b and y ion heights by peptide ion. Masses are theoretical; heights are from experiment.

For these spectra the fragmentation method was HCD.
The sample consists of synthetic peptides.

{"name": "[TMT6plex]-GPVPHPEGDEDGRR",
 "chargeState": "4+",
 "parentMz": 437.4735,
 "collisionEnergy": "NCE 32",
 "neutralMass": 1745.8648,
 "mz_array": [175.12,194.62,252.14,287.19,316.66,344.16,359.22,384.24,388.24,389.84,402.68,422.19,467.20,472.26,483.31,515.73,558.29,580.37,584.26,622.81,632.31,632.79,680.32,717.42],
 "intensity_array": [0.140,0.580,0.060,0.130,0.150,0.100,0.070,0.040,0.050,0.010,0.150,0.010,0.110,0.020,1.000,0.760,0.050,0.040,0.030,0.020,0.010,0.040,0.070,0.140],
 "annotation": ["y1","y3 2+","y4 2+","b1","y5 2+","y9 3+","b5 2+","b2","y3","y10 3+","y7 2+","y11 3+","y8 2+","b7 2+","b3","y9 2+","b9 2+","b4","y10 2+","b10 2+","y5","y11 2+","b11 2+","b5"]}

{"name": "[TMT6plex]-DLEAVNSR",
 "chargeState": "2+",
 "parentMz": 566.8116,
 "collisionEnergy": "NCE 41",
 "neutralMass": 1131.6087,
 "mz_array": [175.12,262.15,345.20,376.19,458.28,475.26,546.30,587.32,658.36,675.34,757.43,788.43,871.47],
 "intensity_array": [1.000,0.080,0.370,0.110,0.160,0.050,0.270,0.590,0.630,0.090,0.220,0.440,0.090],
 "annotation": ["y1","y2","b1","y3","b2","y4","y5","b3","b4","y6","b5","y7","b6"]}

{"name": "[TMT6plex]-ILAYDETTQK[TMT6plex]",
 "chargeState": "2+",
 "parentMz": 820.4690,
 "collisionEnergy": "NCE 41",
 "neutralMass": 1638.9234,
 "mz_array": [343.25,376.28,456.34,504.33,527.38,605.38,690.44,706.43,805.47,835.47,934.51,950.50,1035.56,1113.56,1136.60,1184.60,1297.68],
 "intensity_array": [1.000,0.410,0.690,0.170,0.480,0.190,0.080,0.120,0.340,0.140,0.120,0.090,0.050,0.080,0.030,0.050,0.050],
 "annotation": ["b1","y1","b2","y2","b3","y3","b4","y4","b5","y5","b6","y6","b7","y7","b8","y8","y9"]}

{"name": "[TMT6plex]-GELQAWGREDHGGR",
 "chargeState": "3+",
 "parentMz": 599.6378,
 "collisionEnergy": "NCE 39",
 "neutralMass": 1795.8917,
 "mz_array": [175.12,213.61,232.14,287.19,289.16,416.23,426.22,442.21,529.32,535.25,541.25,564.31,570.77,628.83,634.80,657.38,670.29,686.35,691.34,728.41,754.88,783.39,811.90,914.49,971.51],
 "intensity_array": [0.320,0.020,0.040,0.030,0.090,0.230,1.000,0.010,0.210,0.020,0.070,0.070,0.020,0.040,0.020,0.230,0.060,0.800,0.070,0.200,0.030,0.030,0.110,0.020,0.020],
 "annotation": ["y1","y4 2+","y2","b1","y3","b2","y4","y8 2+","b3","y9 2+","y5","b8 2+","y10 2+","b9 2+","y11 2+","b4","y6","b10 2+","y12 2+","b5","b11 2+","b12 2+","b13 2+","b6","b7"]}

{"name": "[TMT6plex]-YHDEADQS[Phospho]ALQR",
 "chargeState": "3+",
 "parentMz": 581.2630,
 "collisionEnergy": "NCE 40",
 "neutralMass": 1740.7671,
 "mz_array": [175.12,265.65,303.18,323.16,387.68,393.23,416.26,423.20,480.72,487.30,530.29,645.32,774.36,845.40,960.43],
 "intensity_array": [0.370,0.560,0.150,1.000,0.560,0.350,0.130,0.160,0.210,0.180,0.270,0.270,0.100,0.040,0.080],
 "annotation": ["y1","b2 2+","y2","b3 2+","b4 2+","b1","y3","b5 2+","b6 2+","y4","b2","b3","b4","b5","b6"]}

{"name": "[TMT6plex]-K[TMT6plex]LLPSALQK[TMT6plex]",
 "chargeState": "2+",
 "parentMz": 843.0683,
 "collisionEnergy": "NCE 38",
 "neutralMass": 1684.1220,
 "mz_array": [376.28,455.83,499.34,504.33,534.86,587.43,591.40,617.42,688.46,700.51,775.49,813.60,872.54,910.65,985.62,997.68,1068.72,1098.71,1181.80,1309.86],
 "intensity_array": [0.590,0.010,0.050,0.350,0.080,0.930,0.070,0.180,0.120,0.720,0.070,0.850,1.000,0.010,0.190,0.080,0.120,0.190,0.120,0.090],
 "annotation": ["y1","b4 2+","b5 2+","y2","b6 2+","b1","b7 2+","y3","y4","b2","y5","b3","y6","b4","y7","b5","b6","y8","b7","b8"]}